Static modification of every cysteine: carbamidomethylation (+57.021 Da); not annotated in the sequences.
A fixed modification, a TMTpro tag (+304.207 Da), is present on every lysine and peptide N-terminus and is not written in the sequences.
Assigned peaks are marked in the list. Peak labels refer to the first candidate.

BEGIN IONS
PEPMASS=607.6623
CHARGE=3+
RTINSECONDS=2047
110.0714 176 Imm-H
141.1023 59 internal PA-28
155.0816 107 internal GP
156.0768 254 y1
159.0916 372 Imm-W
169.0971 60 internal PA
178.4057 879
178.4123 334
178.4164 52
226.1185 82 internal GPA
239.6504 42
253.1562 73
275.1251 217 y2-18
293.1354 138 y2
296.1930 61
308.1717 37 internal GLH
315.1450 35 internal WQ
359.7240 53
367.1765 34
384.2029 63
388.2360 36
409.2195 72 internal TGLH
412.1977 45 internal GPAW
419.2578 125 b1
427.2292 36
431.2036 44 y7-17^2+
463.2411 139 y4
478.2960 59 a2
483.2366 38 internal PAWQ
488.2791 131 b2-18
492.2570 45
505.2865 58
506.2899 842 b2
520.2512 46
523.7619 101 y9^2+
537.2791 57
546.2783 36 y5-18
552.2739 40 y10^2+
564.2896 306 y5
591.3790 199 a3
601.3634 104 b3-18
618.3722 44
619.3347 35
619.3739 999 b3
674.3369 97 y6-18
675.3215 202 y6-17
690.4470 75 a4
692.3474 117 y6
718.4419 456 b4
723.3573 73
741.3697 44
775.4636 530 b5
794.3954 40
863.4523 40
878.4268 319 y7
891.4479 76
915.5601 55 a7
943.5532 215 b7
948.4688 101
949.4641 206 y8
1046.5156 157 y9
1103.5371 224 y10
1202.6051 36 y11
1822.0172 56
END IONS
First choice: NSLVGPAWQTGLHH (0.99)
Modifications: only the fixed ones | Precursor mass error: -0.2 ppm | Share of listed intensity explained: 76% | Bonds covered: 12 of 13 | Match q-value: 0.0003 | Protein's organism: Homo sapiens | Termini: one end was not made by the enzyme | Stretches of unproven order: G11-L12

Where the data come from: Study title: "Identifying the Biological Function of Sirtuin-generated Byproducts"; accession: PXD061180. Taxonomy: Homo sapiens. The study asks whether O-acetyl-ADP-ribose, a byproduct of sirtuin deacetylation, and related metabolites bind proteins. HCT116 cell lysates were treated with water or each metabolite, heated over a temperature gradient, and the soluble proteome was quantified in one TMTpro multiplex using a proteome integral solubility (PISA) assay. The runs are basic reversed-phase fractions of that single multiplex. The protease used was trypsin. The instrument in this experiment was Orbitrap Fusion Lumos; ions were fragmented by HCD.